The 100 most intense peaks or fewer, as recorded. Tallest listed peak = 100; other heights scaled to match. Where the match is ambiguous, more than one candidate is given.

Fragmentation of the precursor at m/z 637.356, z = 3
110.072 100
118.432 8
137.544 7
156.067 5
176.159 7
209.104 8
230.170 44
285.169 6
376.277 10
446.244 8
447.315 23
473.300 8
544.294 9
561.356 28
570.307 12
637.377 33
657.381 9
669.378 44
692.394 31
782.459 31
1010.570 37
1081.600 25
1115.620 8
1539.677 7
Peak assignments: 376.277 [y1], 447.315 [y2], 561.356 [y3], 692.394 [y4], 570.307 [b3], 669.378 [b4], 782.459 [b5], 1010.570 [b7], 1081.600 [b8], 209.104 [AH internal], 110.072 [immonium H], 230.170 [tag ion]
Top candidate: (tmt)-PENVLLDAHMNAK(tmt) (prob. 0.99)
Modified residues: a TMT 6/10/11-plex tag on the N-terminus and a TMT 6/10/11-plex tag on K13; Calculated mass: 1909.0497 Da; Matched intensity: 77%; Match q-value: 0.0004; Precursor neutral mass: 1909.046 Da

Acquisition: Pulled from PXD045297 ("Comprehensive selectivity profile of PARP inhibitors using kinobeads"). The sample analysed here came from Homo sapiens. Kinobeads competition pull-down with PARP inhibitors (olaparib, talazoparib, niraparib) in a lysate mix of human cell lines and placenta, in a 9-point dose-response with TMT quantification. The aim is to find kinase off-targets of each inhibitor. Sample conditions: material: lysate mix of HEK293, K-562, HepG2 cells and placenta; method: kinobeads pull-down, TMT labelled. The digest was prepared with trypsin.